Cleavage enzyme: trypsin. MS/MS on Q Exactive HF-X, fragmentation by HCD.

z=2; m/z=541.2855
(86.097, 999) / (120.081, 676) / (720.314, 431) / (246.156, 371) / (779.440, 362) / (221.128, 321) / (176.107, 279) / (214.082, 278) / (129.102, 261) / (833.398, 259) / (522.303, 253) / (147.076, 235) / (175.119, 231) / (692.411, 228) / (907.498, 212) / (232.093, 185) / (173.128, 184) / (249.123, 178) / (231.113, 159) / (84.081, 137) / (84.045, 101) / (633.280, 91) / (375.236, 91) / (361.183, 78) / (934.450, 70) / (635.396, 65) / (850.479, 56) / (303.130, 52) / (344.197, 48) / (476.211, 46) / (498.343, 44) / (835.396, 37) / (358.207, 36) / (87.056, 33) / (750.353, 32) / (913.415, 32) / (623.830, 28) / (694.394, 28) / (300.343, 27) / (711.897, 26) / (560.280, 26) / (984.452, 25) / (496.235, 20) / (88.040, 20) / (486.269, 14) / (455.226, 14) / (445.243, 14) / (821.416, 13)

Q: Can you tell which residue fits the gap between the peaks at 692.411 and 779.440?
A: Difference 87.029, in line with serine (S) (residue mass 87.032).

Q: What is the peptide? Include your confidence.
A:
- SSGASGIFSLR [99%]

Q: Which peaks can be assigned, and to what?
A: 86.097 (imm L/I), 120.081 (imm F), 779.440 (y7), 214.082 (b3-18), 522.303 (y4), 147.076 (a2), 175.119 (y1), 692.411 (y6), 907.498 (y9), 232.093 (b3), 375.236 (y3), 850.479 (y8), 303.130 (b4), 358.207 (y3-17), 445.243 (y9-18^2+)

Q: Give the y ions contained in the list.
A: y1, y3, y4, y6, y7, y8 and y9.